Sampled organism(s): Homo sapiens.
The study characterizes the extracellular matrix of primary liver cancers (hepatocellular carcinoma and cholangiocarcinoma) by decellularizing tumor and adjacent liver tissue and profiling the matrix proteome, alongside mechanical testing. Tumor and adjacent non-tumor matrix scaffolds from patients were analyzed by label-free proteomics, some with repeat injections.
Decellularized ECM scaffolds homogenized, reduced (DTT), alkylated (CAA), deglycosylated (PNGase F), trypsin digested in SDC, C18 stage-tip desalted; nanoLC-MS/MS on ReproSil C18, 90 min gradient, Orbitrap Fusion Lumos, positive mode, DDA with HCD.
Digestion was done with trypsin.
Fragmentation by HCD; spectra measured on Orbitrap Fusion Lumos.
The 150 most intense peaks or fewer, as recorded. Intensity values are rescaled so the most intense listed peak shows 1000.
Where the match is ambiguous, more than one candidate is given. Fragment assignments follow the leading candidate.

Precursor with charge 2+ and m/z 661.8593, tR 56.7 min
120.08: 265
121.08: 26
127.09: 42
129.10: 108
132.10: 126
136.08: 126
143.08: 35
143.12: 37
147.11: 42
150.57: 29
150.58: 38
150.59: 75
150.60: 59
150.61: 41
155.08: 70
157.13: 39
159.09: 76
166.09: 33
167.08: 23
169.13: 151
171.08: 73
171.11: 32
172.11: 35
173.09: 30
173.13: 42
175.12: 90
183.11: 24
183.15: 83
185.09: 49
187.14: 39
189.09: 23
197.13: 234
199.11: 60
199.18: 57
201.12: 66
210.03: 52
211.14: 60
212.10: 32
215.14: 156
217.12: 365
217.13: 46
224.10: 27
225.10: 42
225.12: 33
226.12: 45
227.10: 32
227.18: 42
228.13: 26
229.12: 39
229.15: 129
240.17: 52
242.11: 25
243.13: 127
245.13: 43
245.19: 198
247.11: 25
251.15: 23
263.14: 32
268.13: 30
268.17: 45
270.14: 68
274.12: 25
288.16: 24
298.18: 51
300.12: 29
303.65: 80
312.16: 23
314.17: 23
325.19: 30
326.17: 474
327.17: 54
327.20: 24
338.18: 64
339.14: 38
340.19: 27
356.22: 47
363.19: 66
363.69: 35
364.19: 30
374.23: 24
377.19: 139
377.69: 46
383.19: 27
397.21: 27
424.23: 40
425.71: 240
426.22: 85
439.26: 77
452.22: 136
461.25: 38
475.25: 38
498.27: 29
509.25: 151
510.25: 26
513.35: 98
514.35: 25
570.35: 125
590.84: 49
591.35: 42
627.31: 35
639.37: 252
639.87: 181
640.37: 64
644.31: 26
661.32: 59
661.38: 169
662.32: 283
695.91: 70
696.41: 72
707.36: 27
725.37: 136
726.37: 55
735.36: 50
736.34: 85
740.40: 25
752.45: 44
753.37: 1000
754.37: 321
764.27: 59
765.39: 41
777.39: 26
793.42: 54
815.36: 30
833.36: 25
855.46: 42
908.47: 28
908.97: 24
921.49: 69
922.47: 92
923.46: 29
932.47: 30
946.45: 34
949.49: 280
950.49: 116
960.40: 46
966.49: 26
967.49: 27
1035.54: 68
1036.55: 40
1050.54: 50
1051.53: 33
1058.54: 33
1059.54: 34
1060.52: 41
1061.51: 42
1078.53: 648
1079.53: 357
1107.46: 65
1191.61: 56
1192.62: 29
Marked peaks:
132.10	y1 +L
245.19	y2 +L
374.23	y3 +E
570.35	y5 +PV
225.10	b2 +HS
339.14	b3 +N
452.22	b4 +I
509.25	b5 +G
303.65	b6²⁺ +P
753.37	b7 +F
377.19	b7²⁺
425.71	b8²⁺ +P
949.49	b9 +V
475.25	b9²⁺
1078.53	b10 +E
1191.61	b11 +L
227.18	y2-H2O
356.22	y3-H2O
735.36	b7-H2O
736.34	b7-NH3
932.47	b9-NH3
1060.52	b10-H2O
1061.51	b10-NH3
424.23	a4
725.37	a7
921.49	a9
1050.54	a10
127.09	internal-GP-CO
143.12	internal-IG-CO
155.08	internal-GP
169.13	internal-PV-CO
171.11	internal-IG
197.13	internal-PV
201.12	internal-VE-CO
215.14	internal-EL-CO
217.13	internal-PF-CO
225.12	internal-EL-H2O
228.13	internal-NI
229.12	internal-VE
243.13	internal-EL
245.13	internal-PF
268.17	internal-IGP
326.17	internal-PVE
439.26	internal-PVEL
120.08	Imm-F
121.08	Imm-F iso1
327.17	internal-PVE iso1
377.69	b7²⁺ iso1
426.22	b8²⁺ iso1
510.25	b5 iso1
726.37	a7 iso1
754.37	b7 iso1
950.49	b9 iso1
1051.53	a10 iso1
1079.53	b10 iso1
1192.62	b11 iso1
Peptide: HSNIGPFPVELL
Reliability: 99%
Modified residues: none
Chemical formula: C62H95N15O17
Monoisotopic mass: 1321.7030 Da
Mass error: +0.8 ppm
Explained intensity: 57%
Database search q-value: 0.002
From protein: Bactericidal permeability-increasing protein (BPI, P17213)
Neutral mass: 1321.704 Da